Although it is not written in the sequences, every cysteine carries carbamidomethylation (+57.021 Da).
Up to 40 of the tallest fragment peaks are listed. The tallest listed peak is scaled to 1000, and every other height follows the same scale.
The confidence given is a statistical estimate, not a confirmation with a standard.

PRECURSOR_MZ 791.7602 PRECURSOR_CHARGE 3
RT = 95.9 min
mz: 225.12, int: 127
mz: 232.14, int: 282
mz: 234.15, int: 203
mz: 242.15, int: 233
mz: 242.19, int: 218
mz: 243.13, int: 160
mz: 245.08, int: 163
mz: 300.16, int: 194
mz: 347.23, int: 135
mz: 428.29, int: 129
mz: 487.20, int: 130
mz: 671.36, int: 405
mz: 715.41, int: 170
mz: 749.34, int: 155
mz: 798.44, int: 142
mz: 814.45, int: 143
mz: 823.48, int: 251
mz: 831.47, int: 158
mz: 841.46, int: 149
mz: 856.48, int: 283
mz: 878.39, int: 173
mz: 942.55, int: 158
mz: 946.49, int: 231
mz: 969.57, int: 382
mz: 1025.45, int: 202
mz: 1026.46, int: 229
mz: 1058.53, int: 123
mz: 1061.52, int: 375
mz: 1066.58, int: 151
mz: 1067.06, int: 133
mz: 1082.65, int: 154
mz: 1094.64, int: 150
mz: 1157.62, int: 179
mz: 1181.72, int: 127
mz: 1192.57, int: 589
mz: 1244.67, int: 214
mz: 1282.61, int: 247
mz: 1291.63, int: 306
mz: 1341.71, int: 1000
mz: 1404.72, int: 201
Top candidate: IKKLEDEILVMDDQNNKLSK - confident, 99%
Formula: C102H177N27O35S; Calculated monoisotopic mass: 2372.2621 Da; Precursor error: -1.4 ppm; Share of listed intensity explained: 40%; Backbone bonds with an ion: 10 of 19; Protein match: Myosin-11 (MYH11, P35749)
Fragment ions: 234.15 = y2; 242.19 = b2; 347.23 = y3; 487.20 = int. LEDE; 814.45 = y7-NH3; 831.47 = y7; 856.48 = b7; 946.49 = y8; 969.57 = b8; 1061.52 = y9; 1082.65 = b9; 1181.72 = b10; 1192.57 = y10; 1291.63 = y11; 1404.72 = y12

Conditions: The sample was taken from Homo sapiens. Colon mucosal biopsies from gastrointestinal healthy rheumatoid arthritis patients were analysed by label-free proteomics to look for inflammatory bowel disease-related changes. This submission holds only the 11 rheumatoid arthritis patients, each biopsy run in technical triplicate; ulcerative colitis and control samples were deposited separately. Conditions of this sample: material: colon mucosa biopsy; clinical group: rheumatoid arthritis, gastrointestinal healthy; method: label-free LC-MS/MS, Q Exactive Plus, positive DDA. Digest: trypsin. Which fragmentation method? HCD.